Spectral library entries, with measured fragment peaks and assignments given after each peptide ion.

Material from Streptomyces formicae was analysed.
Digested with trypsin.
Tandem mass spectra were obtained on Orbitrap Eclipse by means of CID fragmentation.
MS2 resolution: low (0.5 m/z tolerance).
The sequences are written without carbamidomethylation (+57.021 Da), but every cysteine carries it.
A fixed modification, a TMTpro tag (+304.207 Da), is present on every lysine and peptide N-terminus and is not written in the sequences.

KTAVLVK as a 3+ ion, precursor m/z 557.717
369.3	121	b1++
419.8	79	b2++
441.2	74	?
451.3	224	y1
455.3	264	b3++
455.8	103	?
502.9	121	?
504.8	558	b4++
505.3	138	?
508.4	62	?
508.9	314	?
522.2	64	?
531.7	162	?
535.0	64	?
542.8	78	?
545.2	58	?
545.6	81	?
548.9	394	?
550.3	265	y2
551.6	67	?
610.9	224	b6++
611.4	78	?
663.5	210	y3
703.4	90	?
704.2	66	?
712.4	146	?
721.5	183	?
721.9	93	?
755.5	194	?
756.0	219	?
756.5	159	?
756.9	169	?
757.5	680	?
758.0	999	?
758.5	866	?
759.0	599	?
759.6	135	?
762.5	107	y4
771.9	55	?
934.6	55	y6
Assignment confidence: 0.99